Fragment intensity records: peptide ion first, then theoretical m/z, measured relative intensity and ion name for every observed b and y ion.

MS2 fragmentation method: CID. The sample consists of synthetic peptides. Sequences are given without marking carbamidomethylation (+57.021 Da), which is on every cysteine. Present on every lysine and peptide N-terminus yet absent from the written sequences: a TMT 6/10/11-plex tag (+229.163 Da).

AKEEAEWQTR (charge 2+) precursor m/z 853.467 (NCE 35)
301.2073 2 b(1)
360.1772 7 y(5)++
395.6957 1 y(6)++
404.2252 5 y(3)
494.2974 7 b(5)++
558.8187 18 b(6)++
590.3045 100 y(4)
651.8583 13 b(7)++
658.4652 17 b(2)
703.3673 16 y(9)++
715.8876 47 b(8)++
719.3471 10 y(5)
766.4115 39 b(9)++
787.5078 44 b(3)
790.3842 55 y(6)
916.5504 44 b(4)
919.4268 32 y(7)
987.5875 15 b(5)
1048.4694 13 y(8)
1116.6301 96 b(6)
1302.7095 12 b(7)
1405.7273 12 y(9)
1430.7679 9 b(8)
1531.8157 18 b(9)

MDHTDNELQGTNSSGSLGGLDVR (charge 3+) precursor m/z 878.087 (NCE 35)
274.1874 24 y(2)
307.1519 1 b(3)++
308.6743 1 y(6)++
357.6758 2 b(4)++
361.2107 1 b(1)
365.2163 23 y(7)++
389.2143 12 y(3)
415.1892 8 b(5)++
472.2107 11 b(6)++
476.2376 6 b(2)
480.7591 2 y(10)++
502.2984 4 y(4)
524.2751 8 y(11)++
536.7320 56 b(7)++
559.3198 18 y(5)
593.2740 49 b(8)++
613.2966 11 b(3)
616.3413 74 y(6)
631.8204 4 y(13)++
657.3033 100 b(9)++
660.3311 4 y(14)++
685.8140 34 b(10)++
714.3442 13 b(4)
724.3604 14 y(15)++
729.4254 23 y(7)
736.3379 24 b(11)++
780.9025 8 y(16)++
793.3593 44 b(12)++
816.4574 22 y(8)
829.3712 26 b(5)
836.8754 42 b(13)++
845.4238 60 y(17)++
873.4789 4 y(9)
902.4452 4 y(18)++
908.9021 11 b(15)++
943.4141 25 b(6)
952.4181 20 b(16)++
960.5109 51 y(10)
1008.9601 21 b(17)++
1010.4825 2 y(20)++
1037.4708 23 b(18)++
1047.5430 39 y(11)
1065.9816 10 b(19)++
1072.4567 16 b(7)
1079.0120 6 y(21)++
1122.5237 24 b(20)++
1136.5254 5 y(22)++
1161.5858 33 y(12)
1180.0371 86 b(21)++
1185.5408 31 b(8)
1229.5713 21 b(22)++
1262.6335 18 y(13)
1313.5994 23 b(9)
1319.6550 55 y(14)
1370.6208 3 b(10)
1447.7135 14 y(15)
1471.6685 3 b(11)
1560.7976 4 y(16)
1585.7114 2 b(12)

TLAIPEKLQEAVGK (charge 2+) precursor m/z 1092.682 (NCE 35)
331.2179 3 b(1)
376.2757 4 y(1)
433.2972 11 y(2)
444.3019 17 b(2)
487.2976 4 y(7)++
515.3391 44 b(3)
532.3656 5 y(3)
603.4027 12 y(4)
606.3918 1 b(7)++
628.4232 38 b(4)
662.9338 2 b(8)++
665.9266 4 y(8)++
726.9631 1 b(9)++
732.4453 3 y(5)
778.9742 38 y(10)++
791.4844 2 b(10)++
827.0030 3 b(11)++
835.5163 7 y(11)++
854.5185 5 b(6)
860.5039 8 y(6)
871.0349 8 y(12)++
876.5372 7 b(12)++
905.0479 3 b(13)++
927.5768 9 y(13)++
973.5880 10 y(7)
1211.7764 5 b(7)
1324.8605 5 b(8)
1330.8458 5 y(8)
1452.9191 7 b(9)
1459.8884 1 y(9)
1556.9412 100 y(10)
1581.9617 15 b(10)
1652.9988 7 b(11)
1670.0253 9 y(11)
1741.0624 7 y(12)
1752.0671 14 b(12)
1809.0886 4 b(13)
1854.1465 5 y(13)

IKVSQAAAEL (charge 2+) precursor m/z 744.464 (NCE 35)
343.2543 2 b(1)
507.8392 11 b(5)++
543.3578 27 b(6)++
578.8763 57 b(7)++
614.3949 41 b(8)++
678.9162 100 b(9)++
700.5121 3 b(2)
799.5806 3 b(3)
886.6126 2 b(4)
1014.6712 4 b(5)
1085.7083 2 b(6)
1145.6727 2 y(9)
1156.7454 2 b(7)
1227.7825 2 b(8)

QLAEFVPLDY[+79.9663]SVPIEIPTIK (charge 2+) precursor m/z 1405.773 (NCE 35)
471.3128 8 b(2)
489.3598 6 y(2)
542.3500 7 b(3)
590.4075 9 y(3)
663.4157 1 y(10)++
671.3926 37 b(4)
687.4603 88 y(4)
784.9305 1 y(11)++
800.5443 19 y(5)
818.4610 58 b(5)
842.4440 7 y(12)++
917.5294 100 b(6)
929.5869 17 y(6)
947.5125 8 y(14)++
1014.5822 7 b(7)
1042.6710 4 y(7)
1070.5808 3 y(16)++
1127.6663 5 b(8)
1135.1022 3 y(17)++
1139.7238 82 y(8)
1170.6207 4 y(18)++
1227.1627 9 y(19)++
1238.7921 9 y(9)
1242.6931 36 b(9)
1325.8242 11 y(10)
1485.7228 4 b(10)
1568.8539 9 y(11)
1572.7549 4 b(11)
1671.8232 27 b(12)
1683.8807 3 y(12)
1796.9648 14 y(13)
1881.9601 4 b(14)
1894.0176 26 y(14)
1993.0861 4 y(15)

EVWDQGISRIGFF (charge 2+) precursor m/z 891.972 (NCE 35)
359.2128 17 b(1)
458.2812 14 b(2)
639.3613 4 y(5)
644.3605 9 b(3)
650.8460 18 b(9)++
707.3880 6 b(10)++
712.8697 1 y(12)++
726.3933 9 y(6)
735.8987 12 b(11)++
759.3875 100 b(4)
809.4330 21 b(12)++
839.4774 5 y(7)
896.4988 4 y(8)
944.4675 10 b(6)
1024.5575 65 y(9)
1057.5516 10 b(7)
1139.5844 11 y(10)
1144.5836 3 b(8)
1325.6637 16 y(11)
1424.7321 12 y(12)

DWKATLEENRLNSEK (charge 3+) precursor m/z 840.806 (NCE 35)
345.1971 19 b(1)
376.2757 23 y(1)
488.2929 2 y(6)++
505.3183 7 y(2)
530.8132 5 b(5)++
531.2765 4 b(2)
545.3143 54 y(7)++
587.3552 9 b(6)++
592.3503 9 y(3)
609.8356 19 y(8)++
651.8765 5 b(7)++
674.3569 5 y(9)++
706.3933 12 y(4)
716.3978 9 b(8)++
730.8990 23 y(10)++
773.4193 9 b(9)++
781.4228 9 y(11)++
816.9413 19 y(12)++
819.4774 100 y(5)
851.4698 5 b(10)++
888.5344 7 b(3)
908.0119 5 b(11)++
959.5715 5 b(4)
965.0333 9 b(12)++
975.5784 4 y(6)
995.5703 11 y(13)++
1008.5494 5 b(13)++
1060.6191 7 b(5)
1073.0707 16 b(14)++
1088.6100 39 y(14)++
1089.6213 7 y(7)
1173.7032 47 b(6)
1218.6639 2 y(8)
1302.7458 11 b(7)
1431.7885 12 b(8)
1460.7906 2 y(10)

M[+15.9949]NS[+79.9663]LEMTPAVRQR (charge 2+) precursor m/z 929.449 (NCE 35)
303.1775 8 y(2)
377.2056 5 b(1)
459.2786 5 y(3)
491.2485 6 b(2)
558.3470 2 y(4)
600.8295 2 y(10)++
629.3842 3 y(5)
658.2469 5 b(3)
684.3287 5 y(11)++
726.4370 48 y(6)
741.3502 11 y(12)++
778.3642 2 b(11)++
827.4846 100 y(7)
842.3935 9 b(12)++
900.3735 26 b(5)
958.5251 20 y(8)
1031.4141 11 b(6)
1087.5677 9 y(9)
1132.4617 3 b(7)
1200.6517 16 y(10)
1229.5145 2 b(8)
1300.5516 2 b(9)
1367.6501 4 y(11)
1399.6200 3 b(10)
1481.6930 3 y(12)
1555.7211 2 b(11)
1683.7797 4 b(12)

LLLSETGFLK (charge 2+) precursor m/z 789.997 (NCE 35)
343.2543 43 b(1)
376.2757 31 y(1)
456.3383 66 b(2)
489.3598 24 y(2)
569.4224 52 b(3)
636.4282 15 y(3)
656.4544 28 b(4)
693.4497 45 y(4)
794.4974 24 y(5)
886.5447 24 b(6)
923.5400 27 y(6)
943.5662 14 b(7)
1010.5720 100 y(7)
1090.6345 31 b(8)
1123.6560 64 y(8)
1203.7186 27 b(9)
1236.7401 54 y(9)

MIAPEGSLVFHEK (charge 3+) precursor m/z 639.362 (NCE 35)
361.2107 7 b(1)
376.2757 50 y(1)
395.2265 32 y(4)++
444.7607 14 y(5)++
474.2948 7 b(2)
501.3027 7 y(6)++
505.3183 100 y(2)
544.8187 3 y(7)++
545.3318 27 b(3)
573.3295 14 y(8)++
642.3846 2 b(4)
686.3771 13 y(10)++
706.3839 23 b(11)++
721.8957 9 y(11)++
770.9052 16 b(12)++
771.4272 37 b(5)
778.4377 8 y(12)++
789.4457 66 y(4)
828.4487 6 b(6)
888.5141 16 y(5)
915.4807 24 b(7)
1001.5981 1 y(6)
1028.5648 23 b(8)
1088.6301 1 y(7)
1127.6332 24 b(9)
1274.7017 14 b(10)

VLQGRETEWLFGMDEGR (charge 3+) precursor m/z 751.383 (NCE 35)
232.1404 8 y(2)
329.2386 5 b(1)
361.1830 27 y(3)
392.2556 4 b(5)++
442.3227 5 b(2)
456.7769 3 b(6)++
476.2100 3 y(4)
507.3007 3 b(7)++
570.3813 5 b(3)
571.8220 16 b(8)++
607.2504 2 y(5)
620.2768 2 y(10)++
627.4027 3 b(4)
664.2719 24 y(6)
670.8006 2 y(11)++
721.4037 29 b(10)++
735.3219 6 y(12)++
783.5038 1 b(5)
794.9379 18 b(11)++
811.3403 18 y(7)
813.3725 4 y(13)++
823.4486 9 b(12)++
841.8832 3 y(14)++
888.9689 7 b(13)++
905.9125 3 y(15)++
912.5464 2 b(6)
924.4244 9 y(8)
946.4824 100 b(14)++
962.4545 13 y(16)++
1011.0036 26 b(15)++
1013.5941 8 b(7)
1039.5144 10 b(16)++
1110.5037 12 y(9)
1142.6367 3 b(8)
1239.5463 1 y(10)
1328.7161 2 b(9)
1340.5940 2 y(11)
1441.8000 2 b(10)

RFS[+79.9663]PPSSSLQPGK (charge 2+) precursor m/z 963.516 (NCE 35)
376.2757 10 y(1)
386.2713 6 b(1)
429.7660 3 y(6)++
433.2972 2 y(2)
473.2820 3 y(7)++
530.3500 37 y(3)
533.3397 3 b(2)
534.7575 1 b(7)++
634.8156 10 b(9)++
658.4086 3 y(4)
697.3499 1 y(11)++
698.8448 2 b(10)++
700.3381 5 b(3)
770.8842 4 y(12)++
771.4926 5 y(5)
775.8819 3 b(12)++
797.3909 3 b(4)
858.5247 6 y(6)
894.4436 2 b(5)
945.5566 29 y(7)
1032.5887 3 y(8)
1129.6415 2 y(9)
1226.6942 100 y(10)
1268.6238 3 b(9)
1393.6926 1 y(11)
1396.6824 18 b(10)
1540.7610 2 y(12)
1550.7566 3 b(12)